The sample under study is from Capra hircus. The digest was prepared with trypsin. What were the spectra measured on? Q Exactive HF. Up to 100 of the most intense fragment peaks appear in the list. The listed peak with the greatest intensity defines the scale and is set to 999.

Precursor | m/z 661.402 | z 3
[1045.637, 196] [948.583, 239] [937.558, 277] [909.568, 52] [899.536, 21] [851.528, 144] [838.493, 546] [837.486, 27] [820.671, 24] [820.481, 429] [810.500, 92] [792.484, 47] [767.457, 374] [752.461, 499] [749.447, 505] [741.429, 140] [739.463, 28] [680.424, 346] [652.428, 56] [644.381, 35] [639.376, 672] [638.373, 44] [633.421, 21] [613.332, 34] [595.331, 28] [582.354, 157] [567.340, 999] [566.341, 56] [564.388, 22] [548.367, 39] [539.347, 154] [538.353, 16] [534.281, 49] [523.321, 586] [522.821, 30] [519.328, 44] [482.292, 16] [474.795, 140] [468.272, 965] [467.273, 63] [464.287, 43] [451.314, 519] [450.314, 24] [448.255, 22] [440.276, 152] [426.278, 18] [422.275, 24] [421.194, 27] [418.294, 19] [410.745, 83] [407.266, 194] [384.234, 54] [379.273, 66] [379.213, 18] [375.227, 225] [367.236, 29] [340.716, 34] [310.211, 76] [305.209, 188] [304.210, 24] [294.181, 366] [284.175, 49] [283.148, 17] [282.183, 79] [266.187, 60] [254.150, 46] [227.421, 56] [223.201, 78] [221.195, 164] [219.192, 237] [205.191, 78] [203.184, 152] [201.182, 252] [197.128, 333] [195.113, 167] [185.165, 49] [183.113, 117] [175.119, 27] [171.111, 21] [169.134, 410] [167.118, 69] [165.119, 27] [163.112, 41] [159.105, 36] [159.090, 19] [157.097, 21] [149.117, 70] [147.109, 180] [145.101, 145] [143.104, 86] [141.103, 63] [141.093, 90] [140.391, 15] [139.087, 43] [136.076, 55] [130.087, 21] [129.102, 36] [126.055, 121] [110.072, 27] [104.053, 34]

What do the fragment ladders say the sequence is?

Taking the precursor at m/z 661.402 with its charge of 3+, we get a neutral mass of 1981.184 Da.

y series (read from the C-terminus; start 19.018, water plus a proton):
y1 451.314: +432.296 = K(+304.21)
y2 582.354: +131.040 = M
y3 639.376: +57.022 = G
y4 752.461: +113.085 = L/I
y5 851.528: +99.067 = V
y6 948.583: +97.055 = P
y7 1045.637: +97.054 = P
Last y ion to whole peptide (MH+): 936.55 = an unresolved gap

The b ladder begins at 1.007 (a proton) and is read from the N-terminus:
b1 468.272: +467.265 = Y with the terminal +304.21
b2 567.340: +99.068 = V
b3 680.424: +113.084 = L/I
b4 767.457: +87.033 = S
b5 838.493: +71.036 = A
b6 937.558: +99.065 = V

The matched peptide is (itraq8)-YVISAVPPVLGMK(itraq8), calculated mass 1981.190 Da. Telling L from I takes more than these masses.

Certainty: very strong
Ion assignments:
  451.31 y1
  582.35 y2
  639.38 y3
  752.46 y4
  851.53 y5
  948.58 y6
  474.80 y6^2
  1045.64 y7
  523.32 y7^2
  468.27 b1
  567.34 b2
  680.42 b3
  767.46 b4
  838.49 b5
  937.56 b6
  749.45 b4-H2O
  820.48 b5-H2O
  440.28 a1
  539.35 a2
  652.43 a3
  739.46 a4
  810.50 a5
  909.57 a6
  167.12 PP-CO internal
  169.13 VP-CO internal
  171.11 AV internal
  195.11 PP internal
  197.13 VP internal
  294.18 VPP internal
  310.21 PVL internal
  407.27 PPVL internal
  464.29 PPVLG internal
  104.05 Imm-M
  136.08 Imm-Y
  305.21 tag ion